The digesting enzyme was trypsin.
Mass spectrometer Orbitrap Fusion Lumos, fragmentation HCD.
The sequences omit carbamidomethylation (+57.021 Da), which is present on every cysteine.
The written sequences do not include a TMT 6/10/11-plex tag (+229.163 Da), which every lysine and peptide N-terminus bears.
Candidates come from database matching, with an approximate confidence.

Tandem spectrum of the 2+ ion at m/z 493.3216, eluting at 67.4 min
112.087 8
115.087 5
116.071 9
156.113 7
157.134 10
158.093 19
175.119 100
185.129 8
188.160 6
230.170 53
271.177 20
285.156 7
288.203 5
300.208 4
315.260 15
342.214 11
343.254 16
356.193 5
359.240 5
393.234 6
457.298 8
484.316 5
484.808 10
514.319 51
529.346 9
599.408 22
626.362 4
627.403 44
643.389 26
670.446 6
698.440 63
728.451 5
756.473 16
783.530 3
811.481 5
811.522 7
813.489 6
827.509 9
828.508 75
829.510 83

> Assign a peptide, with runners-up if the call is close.
1. LNGIALR 99%

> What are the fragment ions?
imm R-NH3: 112.087
IA-CO internal: 157.134
y1-NH3: 158.093
y1: 175.119
IA internal: 185.129
intact tag: 230.170
y2-NH3: 271.177
NGI internal: 285.156
y2: 288.203
a1: 315.260
y3-NH3: 342.214
b1: 343.254
NGIA internal: 356.193
y3: 359.240
b2: 457.298
prec-H2O++: 484.316
prec-NH3++: 484.808
b3: 514.319
y5: 529.346
a4: 599.408
y6-NH3: 626.362
b4: 627.403
y6: 643.389
a5: 670.446
b5: 698.440
a6: 783.530
b6: 811.522

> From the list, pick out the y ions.
y1, y2, y3, y5 and y6.

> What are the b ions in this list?
b1, b2, b3, b4, b5 and b6.

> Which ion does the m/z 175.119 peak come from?
It is y1 at m/z 175.119: the last residue (R), charge 1+.

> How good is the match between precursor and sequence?
From the calculated m/z, 493.3214, an error of +0.3 ppm follows.